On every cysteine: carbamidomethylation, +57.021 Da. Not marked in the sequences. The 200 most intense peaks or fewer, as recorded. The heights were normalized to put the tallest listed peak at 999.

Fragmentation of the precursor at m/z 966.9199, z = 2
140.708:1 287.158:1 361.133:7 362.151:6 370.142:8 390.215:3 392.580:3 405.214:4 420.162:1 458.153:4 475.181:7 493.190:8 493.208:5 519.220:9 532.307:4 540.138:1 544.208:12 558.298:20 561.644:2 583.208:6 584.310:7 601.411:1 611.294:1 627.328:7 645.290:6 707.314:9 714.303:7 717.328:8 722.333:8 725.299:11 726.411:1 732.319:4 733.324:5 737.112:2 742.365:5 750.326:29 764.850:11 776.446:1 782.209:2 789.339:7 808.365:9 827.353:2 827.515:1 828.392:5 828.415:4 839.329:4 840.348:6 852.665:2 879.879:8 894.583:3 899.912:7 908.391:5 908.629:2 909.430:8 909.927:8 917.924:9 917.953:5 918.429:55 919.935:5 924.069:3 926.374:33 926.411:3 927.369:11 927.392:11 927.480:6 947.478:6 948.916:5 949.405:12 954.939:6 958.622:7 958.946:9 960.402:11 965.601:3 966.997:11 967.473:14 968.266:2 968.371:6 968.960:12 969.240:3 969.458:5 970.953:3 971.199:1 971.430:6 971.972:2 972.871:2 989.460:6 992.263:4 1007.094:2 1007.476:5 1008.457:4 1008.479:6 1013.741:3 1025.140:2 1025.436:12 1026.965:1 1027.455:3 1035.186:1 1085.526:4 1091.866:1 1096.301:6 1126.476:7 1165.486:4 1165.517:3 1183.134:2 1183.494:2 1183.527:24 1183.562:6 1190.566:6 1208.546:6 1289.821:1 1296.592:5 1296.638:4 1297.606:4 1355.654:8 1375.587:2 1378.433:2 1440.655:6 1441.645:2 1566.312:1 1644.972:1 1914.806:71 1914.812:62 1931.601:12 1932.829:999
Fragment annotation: 390.215 y3, 475.181 b6-H2O, 493.190 b6, 558.298 y5, 627.328 y6-H3PO4, 722.333 a9, 725.299 y6, 732.319 b9-H2O, 750.326 b9, 789.339 b10-H2O, 828.392 y8-H3PO4, 879.879 y18(2+), 908.391 b11, 917.924 p-H3PO4(2+), 926.374 y8, 927.369 y8 13C, 989.460 b12-H2O, 1025.436 y9, 1085.526 y11-H3PO4, 1126.476 y10, 1165.486 y11-H2O, 1208.546 b14, 1296.592 y12, 1297.606 y12 13C, 1440.655 y14, 1932.829 p
Sequence: SSGSSSSGLGTVSNS[+79.9663]PASQR
Match probability: 85%
Elemental formula: C71H122N25O36P
Calculated monoisotopic mass: 1931.8222 Da
Mass error: +1.6 ppm
Share of listed intensity explained: 65%
Bond coverage: 10 of 19
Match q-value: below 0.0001
From protein: Histone lysine demethylase PHF8 (PHF8, Q9UPP1)
Location: 790-809
Organism: Homo sapiens
Precursor neutral mass: 1931.825 Da

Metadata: The material is from Homo sapiens. Proteins were subjected to digestion with trypsin.